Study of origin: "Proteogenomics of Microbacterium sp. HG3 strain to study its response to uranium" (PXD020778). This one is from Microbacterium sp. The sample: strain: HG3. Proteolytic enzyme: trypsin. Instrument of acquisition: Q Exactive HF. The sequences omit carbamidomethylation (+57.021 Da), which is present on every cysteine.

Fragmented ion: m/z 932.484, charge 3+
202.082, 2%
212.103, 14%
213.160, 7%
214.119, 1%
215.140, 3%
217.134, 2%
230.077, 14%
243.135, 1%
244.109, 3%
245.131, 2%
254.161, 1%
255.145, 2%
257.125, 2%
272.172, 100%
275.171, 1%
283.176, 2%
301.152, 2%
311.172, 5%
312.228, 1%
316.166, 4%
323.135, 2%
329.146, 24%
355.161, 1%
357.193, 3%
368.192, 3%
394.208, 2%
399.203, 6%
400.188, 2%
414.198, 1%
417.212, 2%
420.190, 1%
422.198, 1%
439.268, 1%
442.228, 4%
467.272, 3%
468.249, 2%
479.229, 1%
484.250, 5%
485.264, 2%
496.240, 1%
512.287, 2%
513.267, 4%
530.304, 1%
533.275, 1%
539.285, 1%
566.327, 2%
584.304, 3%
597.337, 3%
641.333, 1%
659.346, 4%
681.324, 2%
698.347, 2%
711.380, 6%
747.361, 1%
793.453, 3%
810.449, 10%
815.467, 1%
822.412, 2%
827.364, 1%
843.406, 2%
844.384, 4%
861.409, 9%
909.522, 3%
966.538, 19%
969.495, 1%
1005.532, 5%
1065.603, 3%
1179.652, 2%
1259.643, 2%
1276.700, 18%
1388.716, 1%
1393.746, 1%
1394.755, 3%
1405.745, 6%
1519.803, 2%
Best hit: NDVLAANYPFATIEPNVGVVNLPDPR - near certain
Modifications: none
Elemental formula: C126H195N33O39
Monoisotopic mass: 2794.4290 Da
Bond coverage: 18 of 25
Residues the ladder does not order: N1-D2, P9-I13, P23-D24, P25-R26
Identified fragments: 272.172 -> y2; 484.250 -> y4; 597.337 -> y5; 711.380 -> y6; 810.449 -> y7; 909.522 -> y8; 966.538 -> y9; 1065.603 -> y10; 1179.652 -> y11; 1276.700 -> y12; 1405.745 -> y13; 230.077 -> b2; 329.146 -> b3; 442.228 -> b4; 513.267 -> b5; 584.304 -> b6; 698.347 -> b7; 861.409 -> b8; 254.161 -> y2-H2O; 255.145 -> y2-NH3; 1388.716 -> y13-NH3; 496.240 -> b5-NH3; 681.324 -> b7-NH3; 843.406 -> b8-H2O; 844.384 -> b8-NH3; 202.082 -> a2; 301.152 -> a3; 212.103 -> int PN; 213.160 -> int VL; 214.119 -> int NV; 215.140 -> int TI; 217.134 -> int PF-CO; 243.135 -> int IE; 245.131 -> int PF; 257.125 -> int AAN; 311.172 -> int PNV; 316.166 -> int PFA; 368.192 -> int PNVG; 417.212 -> int PFAT; 420.190 -> int AANY; 479.229 -> int YPFA; 566.327 -> int PNVGVV